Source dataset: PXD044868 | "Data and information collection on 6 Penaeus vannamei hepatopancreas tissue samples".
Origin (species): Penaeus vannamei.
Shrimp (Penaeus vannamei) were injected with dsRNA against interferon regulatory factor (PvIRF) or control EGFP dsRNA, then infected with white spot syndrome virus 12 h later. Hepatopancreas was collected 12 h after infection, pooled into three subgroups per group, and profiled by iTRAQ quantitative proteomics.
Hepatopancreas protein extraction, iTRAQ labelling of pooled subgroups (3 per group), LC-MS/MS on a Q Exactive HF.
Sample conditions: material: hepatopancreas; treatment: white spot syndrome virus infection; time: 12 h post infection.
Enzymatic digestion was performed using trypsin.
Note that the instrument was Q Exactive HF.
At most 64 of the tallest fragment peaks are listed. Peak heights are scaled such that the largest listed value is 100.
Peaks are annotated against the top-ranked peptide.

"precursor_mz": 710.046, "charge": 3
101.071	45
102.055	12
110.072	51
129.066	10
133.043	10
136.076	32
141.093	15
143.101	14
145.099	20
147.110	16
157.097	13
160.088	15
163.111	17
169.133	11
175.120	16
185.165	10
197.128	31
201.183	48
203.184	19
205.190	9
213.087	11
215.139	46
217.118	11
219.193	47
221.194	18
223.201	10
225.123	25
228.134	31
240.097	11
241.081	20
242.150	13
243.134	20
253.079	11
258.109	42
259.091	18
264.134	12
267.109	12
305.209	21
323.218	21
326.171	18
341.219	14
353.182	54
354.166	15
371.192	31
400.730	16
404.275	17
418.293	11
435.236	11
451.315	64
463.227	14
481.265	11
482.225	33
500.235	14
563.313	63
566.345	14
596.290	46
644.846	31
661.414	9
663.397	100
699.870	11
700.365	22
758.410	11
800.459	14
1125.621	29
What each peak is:
mz,ion
101.071,imm(Q)
102.055,a1
110.072,imm(H)
136.076,imm(Y)
169.133,PV-CO internal
197.128,PV internal
213.087,PD internal
215.139,a2
225.123,b2-H2O
228.134,VQ internal
240.097,QE-H2O internal
242.150,LQ internal
243.134,b2
258.109,QE internal
267.109,EH internal
326.171,PVE internal
341.219,LVQ internal
353.182,b3-H2O
354.166,b3-NH3
371.192,b3
400.730,y4^2
451.315,y1
463.227,PVEH internal
482.225,b4-H2O
500.235,b4
563.313,y7^2
566.345,y2
596.290,b5-NH3
644.846,y8^2
663.397,y3
699.870,y9-H2O^2
700.365,y9-NH3^2
758.410,y10^2
800.459,y4
1125.621,y7
Potential peptides:
- ELQELVQYPVEHPDK[+304.2054]: 99%
Modified residues: an iTRAQ 8-plex tag on K15
Calculated mass: 2127.1155 Da
Bonds covered: 10 of 14
Species: Penaeus vannamei